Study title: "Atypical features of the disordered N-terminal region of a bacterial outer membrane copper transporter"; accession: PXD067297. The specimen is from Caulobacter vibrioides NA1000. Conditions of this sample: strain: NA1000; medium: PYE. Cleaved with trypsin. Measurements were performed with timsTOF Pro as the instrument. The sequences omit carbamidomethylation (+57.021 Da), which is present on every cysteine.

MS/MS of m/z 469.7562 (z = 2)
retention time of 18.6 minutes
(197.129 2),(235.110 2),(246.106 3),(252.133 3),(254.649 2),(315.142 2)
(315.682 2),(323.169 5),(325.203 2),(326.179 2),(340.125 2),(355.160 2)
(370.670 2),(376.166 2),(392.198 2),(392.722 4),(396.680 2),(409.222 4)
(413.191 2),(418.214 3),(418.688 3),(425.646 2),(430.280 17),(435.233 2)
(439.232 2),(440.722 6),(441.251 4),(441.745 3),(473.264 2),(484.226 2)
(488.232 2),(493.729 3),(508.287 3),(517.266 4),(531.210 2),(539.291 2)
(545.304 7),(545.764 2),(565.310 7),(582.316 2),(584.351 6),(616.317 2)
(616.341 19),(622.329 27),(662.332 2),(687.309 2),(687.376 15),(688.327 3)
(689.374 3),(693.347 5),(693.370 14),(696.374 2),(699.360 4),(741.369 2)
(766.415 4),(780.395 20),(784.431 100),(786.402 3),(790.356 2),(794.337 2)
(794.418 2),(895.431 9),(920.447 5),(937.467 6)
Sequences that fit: {"GPPAADLAAR": "99%"}
Modifications: none | Formula: C40H67N13O13 | Mass error: -0.3 ppm | Matched intensity: 56% | Source protein: HAD family hydrolase (CCNA_02548, A0A0H3CA24) | Protein positions: 140-149 | Order not fixed by the main ion series: A9-R10
Peak annotations: y_4 430.280, y_5 545.304, y_6 616.341, y_7 687.376, y_8 784.431, y_8^2+ 392.722, y_9^2+ 441.251, b_3 252.133, b_4 323.169, b_7 622.329, b_8 693.347, y_8-18 766.415, PAAD internal 355.160